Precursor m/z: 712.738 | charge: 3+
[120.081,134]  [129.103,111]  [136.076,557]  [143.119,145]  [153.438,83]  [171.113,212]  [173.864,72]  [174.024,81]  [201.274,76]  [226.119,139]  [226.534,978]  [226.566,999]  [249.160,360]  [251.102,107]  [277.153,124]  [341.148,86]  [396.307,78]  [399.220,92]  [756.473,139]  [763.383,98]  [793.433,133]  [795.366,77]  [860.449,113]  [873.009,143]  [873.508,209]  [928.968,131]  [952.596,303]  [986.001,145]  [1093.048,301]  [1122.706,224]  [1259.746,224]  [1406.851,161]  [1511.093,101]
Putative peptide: LYDPQLFHGLPVGLQLIGR
Confidence: 0.90
Modified residues: none
Molecular formula: C101H158N26O25
Monoisotopic mass: 2135.1891 Da
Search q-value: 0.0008
Observed mass: 2135.192 Da
Order not shown by the fragments: L1-Y2, P4-L6, G9-L10, P11-V12, G13-R19
Assignments:
120.081 F immonium
136.076 Y immonium
249.160 a2+
277.153 b2+
341.148 int DPQ
756.473 y7+
873.009 y16++
873.508 y16++ iso1
952.596 y9+
1122.706 y11+
1259.746 y12+
1406.851 y13+

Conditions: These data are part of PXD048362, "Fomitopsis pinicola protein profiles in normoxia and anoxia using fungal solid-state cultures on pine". Sample species: Fomitopsis pinicola. Proteolysis was carried out with trypsin. MS instrument: Orbitrap Exploris 480.